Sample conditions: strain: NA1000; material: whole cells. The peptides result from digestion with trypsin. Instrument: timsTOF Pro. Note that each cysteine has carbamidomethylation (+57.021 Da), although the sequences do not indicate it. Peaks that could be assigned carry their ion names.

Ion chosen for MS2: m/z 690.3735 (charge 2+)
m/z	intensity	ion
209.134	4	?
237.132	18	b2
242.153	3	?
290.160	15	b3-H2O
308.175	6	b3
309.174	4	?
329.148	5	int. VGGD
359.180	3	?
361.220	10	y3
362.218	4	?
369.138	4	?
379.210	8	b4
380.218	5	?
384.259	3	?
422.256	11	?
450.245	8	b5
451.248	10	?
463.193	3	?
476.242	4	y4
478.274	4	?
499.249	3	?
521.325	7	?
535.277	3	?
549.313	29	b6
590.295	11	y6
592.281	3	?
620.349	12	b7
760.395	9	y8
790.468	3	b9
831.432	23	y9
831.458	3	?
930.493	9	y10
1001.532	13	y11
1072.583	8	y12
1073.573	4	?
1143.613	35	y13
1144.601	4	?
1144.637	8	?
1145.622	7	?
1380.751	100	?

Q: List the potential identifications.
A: HVAAAVAAVGGDVSR
Assignment confidence: 99%

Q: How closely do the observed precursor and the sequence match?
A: The calculated value is m/z 690.3731, and the resulting error is +0.5 ppm.

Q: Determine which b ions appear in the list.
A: b2, b3, b4, b5, b6, b7 and b9.

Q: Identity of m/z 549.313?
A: m/z 549.313 is assigned as b6, that is, the first 6 residues (HVAAAV), charge 1+.

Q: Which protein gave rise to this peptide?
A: Phosphoglycolate phosphatase (gph, Q9A5Z2), residues 157 to 171.